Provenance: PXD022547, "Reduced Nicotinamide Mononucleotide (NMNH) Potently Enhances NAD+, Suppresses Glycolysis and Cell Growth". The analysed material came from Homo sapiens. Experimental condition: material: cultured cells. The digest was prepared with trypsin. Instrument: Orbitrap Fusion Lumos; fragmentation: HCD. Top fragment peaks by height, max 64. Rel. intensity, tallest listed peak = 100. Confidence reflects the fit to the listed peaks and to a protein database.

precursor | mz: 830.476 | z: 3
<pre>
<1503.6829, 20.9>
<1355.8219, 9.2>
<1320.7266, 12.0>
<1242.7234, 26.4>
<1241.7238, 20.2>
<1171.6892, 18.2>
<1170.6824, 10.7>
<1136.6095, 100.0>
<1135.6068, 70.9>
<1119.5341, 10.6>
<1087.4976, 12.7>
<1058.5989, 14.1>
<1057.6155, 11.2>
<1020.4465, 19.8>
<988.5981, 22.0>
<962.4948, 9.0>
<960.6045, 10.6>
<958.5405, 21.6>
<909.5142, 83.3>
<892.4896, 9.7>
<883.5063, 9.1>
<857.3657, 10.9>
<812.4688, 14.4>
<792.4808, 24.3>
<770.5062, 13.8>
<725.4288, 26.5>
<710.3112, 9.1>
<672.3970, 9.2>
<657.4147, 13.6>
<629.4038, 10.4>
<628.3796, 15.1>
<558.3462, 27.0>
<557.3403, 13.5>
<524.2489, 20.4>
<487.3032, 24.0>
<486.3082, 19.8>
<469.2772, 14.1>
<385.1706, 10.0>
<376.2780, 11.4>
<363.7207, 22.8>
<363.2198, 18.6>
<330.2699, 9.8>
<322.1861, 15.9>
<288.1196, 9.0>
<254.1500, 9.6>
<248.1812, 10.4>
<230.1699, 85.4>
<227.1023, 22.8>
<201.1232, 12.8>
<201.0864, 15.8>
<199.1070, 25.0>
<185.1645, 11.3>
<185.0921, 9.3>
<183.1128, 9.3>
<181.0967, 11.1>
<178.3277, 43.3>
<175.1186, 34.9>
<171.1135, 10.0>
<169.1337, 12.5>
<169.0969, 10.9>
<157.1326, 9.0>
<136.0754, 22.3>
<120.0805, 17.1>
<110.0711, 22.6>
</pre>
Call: LSAEAEK(tmt)VLALPEPSPAAPTLR
ID confidence: 99%
PTMs: a TMT 6/10/11-plex tag on K7
Matched intensity: 52%
Measured neutral mass: 2488.406 Da
Order taken from the database: L1-S2, A3-K7, P12-E13, P19-L21
Matched peaks:
y1: 175.1186
y4: 486.3082
y5: 557.3403
y6: 628.3796
y7: 725.4288
y7++: 363.2198
y8: 812.4688
y9: 909.5142
y11: 1135.6068
b2: 201.1232
b7: 958.5405
b8: 1057.6155
b9: 1170.6824
b10: 1241.7238
y4-NH3: 469.2772
y9-NH3: 892.4896
b2-H2O: 183.1128
b3-H2O: 254.1500
int(SAE): 288.1196
int(AEK(tmt)): 558.3462
int(AEK(tmt)V): 657.4147
intact tag: 230.1699
y11 isotope: 1136.6095
b10 isotope: 1242.7234